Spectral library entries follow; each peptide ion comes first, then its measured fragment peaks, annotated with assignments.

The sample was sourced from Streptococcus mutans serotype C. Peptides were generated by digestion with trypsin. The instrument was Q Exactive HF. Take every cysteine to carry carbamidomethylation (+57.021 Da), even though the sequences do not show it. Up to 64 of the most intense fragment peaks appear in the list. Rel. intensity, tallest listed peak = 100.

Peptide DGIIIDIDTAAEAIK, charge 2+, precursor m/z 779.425
120.081	5	?
129.102	8	y1-H2O
130.086	4	y1-NH3
136.076	7	?
147.113	9	y1
155.081	2	?
173.055	5	b2
199.180	30	?
201.087	3	internal AE
201.123	4	internal ID-CO
218.150	4	?
227.175	31	?
229.118	4	internal ID
243.134	3	?
258.144	28	a3
260.196	3	y2
272.124	5	internal AAE
284.196	4	internal GII
286.139	100	b3
295.237	2	?
315.112	3	?
331.233	10	y3
340.258	18	?
342.202	11	internal IID
354.201	3	?
359.156	3	internal DTAA
371.230	5	a4
381.212	8	b4-H2O
397.281	3	internal GIII
399.223	27	b4
401.166	3	?
425.349	3	?
444.209	3	?
445.195	3	internal DIDT
453.343	6	?
460.276	9	y4
488.196	3	?
498.216	5	?
510.256	4	?
516.230	5	?
531.313	9	y5
559.234	6	?
587.270	6	?
602.351	6	y6
623.341	7	?
627.333	3	b6
672.321	6	?
700.349	3	?
703.398	15	y7
716.315	7	?
722.417	4	?
769.336	3	?
787.346	12	?
793.448	5	?
818.424	22	y8
829.392	4	?
900.430	7	?
922.483	3	?
931.509	17	y9
1013.502	3	?
1028.521	3	y10-H2O
1046.534	56	y10
1159.619	44	y11
1272.704	16	y12
Assignment confidence: secure

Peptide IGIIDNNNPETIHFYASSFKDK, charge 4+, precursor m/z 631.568
175.090	12	?
177.101	10	?
187.143	12	?
199.108	14	internal PE-CO
199.180	14	?
201.124	12	internal ID-CO
203.085	15	?
205.097	10	?
212.066	12	?
216.000	14	?
227.102	24	internal PE
229.093	15	internal NN
229.119	13	internal ID
230.076	17	internal DN
239.176	13	?
262.140	32	y2
284.196	50	b3
310.140	16	internal PET-H2O
320.123	18	?
328.150	29	internal PET
369.285	10	?
390.234	14	y3
424.111	10	?
441.235	9	internal PETI
503.293	15	?
547.325	20	?
548.321	10	?
550.297	10	?
557.610	10	?
578.291	27	internal PETIH
593.801	10	?
615.303	29	y10^2
615.796	12	?
624.334	16	y5
649.319	19	?
662.347	53	?
689.370	27	?
711.367	28	y6
722.369	22	y12^2
724.353	15	?
725.358	24	internal PETIHF
740.396	11	b7
762.359	11	?
775.434	18	?
777.882	12	y13-H2O^2
782.402	42	y7
786.885	13	y13^2
817.395	14	?
817.907	10	?
826.417	21	?
826.905	16	y14-NH3^2
831.438	11	?
835.415	100	y14^2
875.422	13	?
913.459	12	?
945.467	63	y8
960.477	12	?
1014.515	11	?
1055.487	10	y18-NH3^2
1092.534	58	y9
1115.549	19	?
1186.596	18	?
1229.594	64	y10
1443.727	13	y12
Assignment confidence: secure

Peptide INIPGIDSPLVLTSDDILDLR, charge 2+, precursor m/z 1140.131
175.118	10	y1
183.149	10	?
228.134	88	b2
268.164	15	internal IPG
288.202	100	y2
303.702	19	?
341.222	10	b3
383.191	72	internal PGID
452.212	14	?
470.226	17	internal PGIDS
629.397	33	y5
680.351	11	?
946.475	14	y8
970.007	16	y18^2
970.519	33	?
1047.529	56	y9
1160.600	91	y10
1259.680	13	y11
1260.685	13	y11 13C
1469.819	84	y13
1556.833	64	y14
1557.862	19	?
1671.850	46	?
1938.998	52	?
1940.035	57	?
Assignment confidence: secure

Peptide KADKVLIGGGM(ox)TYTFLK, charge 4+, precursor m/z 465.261
129.066	5	?
129.102	42	y1-H2O
130.086	16	y1-NH3
136.065	5	?
136.076	100	Y immonium
147.113	26	y1
175.119	4	?
185.165	4	?
193.097	24	?
199.180	13	?
202.086	4	?
213.159	3	?
221.092	6	?
221.129	15	?
226.118	12	?
237.123	4	?
244.129	13	?
249.124	11	?
260.197	30	y2
265.118	12	?
272.169	3	?
293.112	4	?
305.701	3	?
314.211	3	?
315.167	3	b3
327.166	5	?
328.164	3	?
350.136	4	?
355.163	5	?
357.212	11	?
388.291	5	?
394.171	3	?
407.266	4	y3
443.260	5	b4
470.294	9	?
483.786	14	?
488.318	3	?
503.317	22	?
508.313	29	y4
524.321	4	b5-H2O
542.324	10	b5
591.820	4	?
616.403	36	?
655.398	5	?
671.374	10	y5
713.398	5	?
729.489	24	?
772.428	5	y6
826.481	13	?
828.555	4	?
972.602	13	?
1008.503	4	?
1101.639	5	?
Assignment confidence: probable

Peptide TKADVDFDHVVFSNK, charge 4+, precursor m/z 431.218
120.081	68	F immonium
129.102	100	y1-H2O
130.086	17	y1-NH3
147.113	17	y1
182.128	4	?
187.072	10	internal AD
199.108	4	?
208.611	11	b4^2
208.953	14	?
209.092	8	?
209.139	11	internal HV-CO
210.950	4	?
212.140	8	b2-H2O
217.096	4	internal FS-H2O
217.240	5	?
217.267	9	?
226.118	26	?
230.149	22	b2
235.108	21	internal FS
235.633	5	?
237.135	10	internal HV
244.126	5	y2-NH3
244.148	9	?
253.093	23	internal DH
261.156	16	y2
263.101	4	internal DF
267.169	5	?
283.177	3	b3-H2O
295.141	5	?
301.188	4	b3
303.659	7	?
313.150	4	?
315.167	8	internal KAD
331.159	4	y3-NH3
336.203	4	internal HVV
343.162	14	?
348.187	27	y3
352.161	12	internal DHV
360.196	5	?
361.026	19	?
382.152	4	?
398.205	4	b4-H2O
400.162	23	internal FDH
415.033	3	?
415.729	14	y7^2
416.213	56	b4
442.229	9	?
459.266	9	?
473.242	9	y8^2
487.192	8	?
495.257	25	y4
499.231	11	internal FDHV
515.189	17	internal DFDH
529.261	8	?
546.774	4	y9^2
586.263	7	?
594.324	30	y5
598.299	8	?
604.288	10	y10^2
614.256	17	?
693.392	23	y6
713.321	14	?
830.455	8	y7
892.401	4	b8
Assignment confidence: secure